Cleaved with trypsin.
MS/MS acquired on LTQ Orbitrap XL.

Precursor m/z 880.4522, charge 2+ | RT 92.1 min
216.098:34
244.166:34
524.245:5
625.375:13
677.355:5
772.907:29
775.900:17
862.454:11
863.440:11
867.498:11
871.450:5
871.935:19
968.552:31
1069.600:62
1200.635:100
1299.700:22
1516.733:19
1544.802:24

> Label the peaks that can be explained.
y2 244.166, y5 625.375, y7 867.498, y8 968.552, y9 1069.600, y10 1200.635, y11 1299.700, y14 1544.802, y14++ 772.907, b2 216.098, b14 1516.733, precursor-H2O++ 871.450, precursor-NH3++ 871.935

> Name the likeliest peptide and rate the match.
SQGSTVMTTLERPQPK
Confidence in the match: 99%

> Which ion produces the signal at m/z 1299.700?
The signal at m/z 1299.700 is annotated y11: the last 11 residues (VMTTLERPQPK), charge 1+.

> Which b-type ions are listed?
b2 and b14.

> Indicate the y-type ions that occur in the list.
y2, y5, y7, y8, y9, y10, y11 and y14.

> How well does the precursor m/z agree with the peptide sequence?
The theoretical m/z is 880.4540, which gives an error of -2.0 ppm.